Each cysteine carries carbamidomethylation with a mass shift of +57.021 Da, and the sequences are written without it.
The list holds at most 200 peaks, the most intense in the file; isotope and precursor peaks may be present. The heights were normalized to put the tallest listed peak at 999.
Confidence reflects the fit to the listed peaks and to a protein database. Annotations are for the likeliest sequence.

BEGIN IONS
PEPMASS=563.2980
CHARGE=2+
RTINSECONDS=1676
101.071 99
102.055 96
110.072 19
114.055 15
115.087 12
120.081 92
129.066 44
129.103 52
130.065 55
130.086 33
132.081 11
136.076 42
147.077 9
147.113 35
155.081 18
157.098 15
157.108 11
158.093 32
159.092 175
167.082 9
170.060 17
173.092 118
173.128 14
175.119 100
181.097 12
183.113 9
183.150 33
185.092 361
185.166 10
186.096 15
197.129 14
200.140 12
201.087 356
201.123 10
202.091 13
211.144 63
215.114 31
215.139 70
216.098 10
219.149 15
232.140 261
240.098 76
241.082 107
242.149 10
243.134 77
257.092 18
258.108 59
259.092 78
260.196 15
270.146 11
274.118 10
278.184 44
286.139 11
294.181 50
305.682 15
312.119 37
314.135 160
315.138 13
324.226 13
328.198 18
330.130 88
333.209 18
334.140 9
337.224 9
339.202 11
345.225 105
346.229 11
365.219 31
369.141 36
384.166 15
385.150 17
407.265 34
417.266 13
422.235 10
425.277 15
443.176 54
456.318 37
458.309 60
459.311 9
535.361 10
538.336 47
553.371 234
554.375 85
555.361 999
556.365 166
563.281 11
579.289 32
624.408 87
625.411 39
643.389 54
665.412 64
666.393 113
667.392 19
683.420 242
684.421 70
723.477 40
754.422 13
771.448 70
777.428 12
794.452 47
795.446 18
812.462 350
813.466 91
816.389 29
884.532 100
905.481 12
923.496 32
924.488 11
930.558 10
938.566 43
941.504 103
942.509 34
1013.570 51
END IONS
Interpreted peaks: 175.12 -> y1 | 232.14 -> y2 | 345.23 -> y3 | 458.31 -> y4 | 555.36 -> y5 | 278.18 -> y5^2 | 683.42 -> y6 | 812.46 -> y7 | 941.50 -> y8 | 114.06 -> b1 | 185.09 -> b2 | 314.14 -> b3 | 443.18 -> b4 | 157.11 -> y1-18 | 158.09 -> y1-17 | 215.11 -> y2-17 | 328.20 -> y3-17 | 538.34 -> y5-17 | 666.39 -> y6-17 | 794.45 -> y7-18 | 923.50 -> y8-18 | 167.08 -> b2-18 | 157.10 -> a2 | 286.14 -> a3 | 173.09 -> internal-AE-28 | 183.15 -> internal-PL-28 | 201.09 -> internal-AE | 211.14 -> internal-PL | 240.10 -> internal-EQ-18 | 241.08 -> internal-EE-18 | 258.11 -> internal-EQ | 259.09 -> internal-EE | 312.12 -> internal-AEE-18 | 324.23 -> internal-PLL | 330.13 -> internal-AEE | 339.20 -> internal-QPL | 101.07 -> imm Q | 102.06 -> imm E | 186.10 -> b2 iso1 | 202.09 -> internal-AE iso1 | 315.14 -> b3 iso1 | 346.23 -> y3 iso1 | 459.31 -> y4 iso1 | 556.37 -> y5 iso1 | 667.39 -> y6-17 iso1 | 684.42 -> y6 iso1 | 813.47 -> y7 iso1 | 942.51 -> y8 iso1
Sequences that fit:
1. [+42.0106]-AAEEQPLLGR (prob. 99%)
Mass error: -1.0 ppm
Backbone bonds with an ion: 9 of 9
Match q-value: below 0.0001
From protein: Two pore channel protein 2 (Tpcn2, Q8BWC0)
Residues: 2-11
Measured neutral mass: 1124.581 Da
Order not fixed by the main ion series: none

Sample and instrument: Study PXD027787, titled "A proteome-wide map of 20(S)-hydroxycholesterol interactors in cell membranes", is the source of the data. In terms of species, the sample is from Mus musculus. Sample details: strain: NIH3T3; material: cell lysate; extract: biotinylated 20(S)-hydroxycholesterol probe pulldown. Protein digestion was performed with trypsin. Fragmentation type: HCD.